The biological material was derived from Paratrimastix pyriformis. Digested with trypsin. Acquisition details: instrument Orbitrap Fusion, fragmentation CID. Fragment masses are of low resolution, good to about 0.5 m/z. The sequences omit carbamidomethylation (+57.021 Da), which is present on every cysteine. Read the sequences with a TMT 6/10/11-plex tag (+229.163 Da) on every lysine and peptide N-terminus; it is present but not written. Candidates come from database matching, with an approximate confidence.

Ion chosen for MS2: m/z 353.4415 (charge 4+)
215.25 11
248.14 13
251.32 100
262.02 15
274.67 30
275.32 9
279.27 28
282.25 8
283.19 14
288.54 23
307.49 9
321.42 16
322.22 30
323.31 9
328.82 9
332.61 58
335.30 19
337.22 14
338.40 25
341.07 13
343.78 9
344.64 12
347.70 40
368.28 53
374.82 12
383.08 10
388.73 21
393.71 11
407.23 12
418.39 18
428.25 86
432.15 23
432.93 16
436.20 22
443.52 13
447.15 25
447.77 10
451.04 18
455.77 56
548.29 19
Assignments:
y(2)+ 322.22
y(3)+ 451.04
y(4)+ 548.29
y(4)++ 274.67
y(7)++ 455.77
b(2)++ 251.32
b(4)++ 368.28
Top hit: RDPHQPEFR
Confidence: 0.98
Molecular formula: C59[13C]4H96N19[15N]O17
Theoretical neutral mass: 1409.7367 Da
Precursor error: +0.1 ppm
Bonds covered: 5 of 8
Measured neutral mass: 1409.737 Da
Residues the ladder does not order: R1-D2, P3-H4, F8-R9